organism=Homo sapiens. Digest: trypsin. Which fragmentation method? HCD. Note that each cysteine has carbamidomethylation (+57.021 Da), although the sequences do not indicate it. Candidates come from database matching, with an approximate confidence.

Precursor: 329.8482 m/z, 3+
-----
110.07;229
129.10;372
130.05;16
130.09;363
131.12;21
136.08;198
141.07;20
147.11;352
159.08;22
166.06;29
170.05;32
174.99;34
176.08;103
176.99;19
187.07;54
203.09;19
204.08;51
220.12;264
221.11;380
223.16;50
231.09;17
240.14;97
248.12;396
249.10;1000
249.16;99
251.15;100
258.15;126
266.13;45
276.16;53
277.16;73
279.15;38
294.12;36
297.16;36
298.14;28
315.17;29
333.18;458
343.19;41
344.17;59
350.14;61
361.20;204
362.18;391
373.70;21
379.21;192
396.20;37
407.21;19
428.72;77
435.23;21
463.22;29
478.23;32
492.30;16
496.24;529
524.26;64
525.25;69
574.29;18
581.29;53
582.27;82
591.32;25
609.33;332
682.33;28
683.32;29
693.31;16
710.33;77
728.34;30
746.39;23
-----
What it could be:
1. IQHLYGEK (confidence 99%)
Calculated monoisotopic mass: 986.5185 Da
Mass error: +4.3 ppm
Taxon: Homo sapiens
Explained peaks:
mz,ion
110.07,imm. H
129.10,y1-H2O
130.09,y1-NH3
136.08,imm. Y
147.11,y1
159.08,internal GE-CO
187.07,internal GE
223.16,internal HL-CO
249.16,internal LY-CO
251.15,internal HL
258.15,y2-H2O
266.13,internal QH
276.16,y2
277.16,internal LY
315.17,y3-H2O
333.18,y3
350.14,internal YGE
361.20,b3-H2O
362.18,b3-NH3
373.70,y6^2+
379.21,b3
428.72,y7-H2O^2+
463.22,internal LYGE
478.23,y4-H2O
492.30,b4
496.24,y4
591.32,y5-H2O
609.33,y5
746.39,y6